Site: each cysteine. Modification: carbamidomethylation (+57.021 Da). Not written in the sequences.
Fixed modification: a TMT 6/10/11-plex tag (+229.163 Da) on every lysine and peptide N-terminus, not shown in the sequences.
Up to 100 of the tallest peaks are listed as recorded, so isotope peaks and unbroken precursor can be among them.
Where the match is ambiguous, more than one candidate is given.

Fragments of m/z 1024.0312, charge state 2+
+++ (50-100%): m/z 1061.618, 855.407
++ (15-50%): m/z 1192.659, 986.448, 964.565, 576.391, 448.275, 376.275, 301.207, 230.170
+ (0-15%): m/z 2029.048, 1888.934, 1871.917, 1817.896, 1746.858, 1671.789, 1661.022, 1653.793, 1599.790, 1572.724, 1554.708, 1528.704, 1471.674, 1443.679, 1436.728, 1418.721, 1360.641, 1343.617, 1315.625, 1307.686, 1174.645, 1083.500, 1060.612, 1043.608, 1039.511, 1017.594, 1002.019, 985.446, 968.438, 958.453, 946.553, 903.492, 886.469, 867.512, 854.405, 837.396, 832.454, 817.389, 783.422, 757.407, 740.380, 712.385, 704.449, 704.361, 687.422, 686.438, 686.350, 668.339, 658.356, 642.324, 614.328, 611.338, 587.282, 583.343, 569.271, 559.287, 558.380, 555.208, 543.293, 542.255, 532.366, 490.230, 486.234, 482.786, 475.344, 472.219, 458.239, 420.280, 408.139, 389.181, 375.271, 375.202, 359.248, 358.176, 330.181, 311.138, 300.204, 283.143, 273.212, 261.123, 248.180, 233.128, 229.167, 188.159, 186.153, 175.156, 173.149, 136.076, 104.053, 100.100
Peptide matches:
- AFYEDMPPYQTVK | high, 99%
Mods: only the fixed ones
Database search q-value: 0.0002
Residues the ladder does not order: none
Peak labels:
Imm-M: 104.05
Imm-Y: 136.08
intact tag: 230.17
PY-CO internal: 233.13
PY internal: 261.12
a1: 273.21
FY-CO internal: 283.14
b1: 301.21
FY internal: 311.14
PPY internal: 358.18
y1-NH3: 359.25
y1: 376.28
PYQ internal: 389.18
YED internal: 408.14
a2: 420.28
b2: 448.28
y2: 475.34
y6(2+): 482.79
PPYQ internal: 486.23
PYQT internal: 490.23
FYED internal: 555.21
y3-H2O: 558.38
y3: 576.39
a3: 583.34
PPYQT internal: 587.28
b3: 611.34
PPYQTV internal: 686.35
y4-H2O: 686.44
y4-NH3: 687.42
y4: 704.45
a4: 712.39
b4: 740.38
b5-H2O: 837.40
b5: 855.41
y5: 867.51
y6-H2O: 946.55
a6: 958.45
y6: 964.57
b6-H2O: 968.44
b6: 986.45
y7-H2O: 1043.61
y7: 1061.62
b7: 1083.50
y8-H2O: 1174.65
y8: 1192.66
y9: 1307.69
a9: 1315.63
b9: 1343.62
y10-H2O: 1418.72
y10: 1436.73
a10: 1443.68
b10: 1471.67
b11-H2O: 1554.71
b11: 1572.72
y11: 1599.79
b12-H2O: 1653.79
b12: 1671.79
y12: 1746.86

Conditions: The sample analysed here came from Staphylococcus aureus. Conditions of this sample: tmt mix: ticagrelor doses and temperatures (2D thermal proteome profiling). Cleavage enzyme: trypsin. The spectra were recorded on Q Exactive.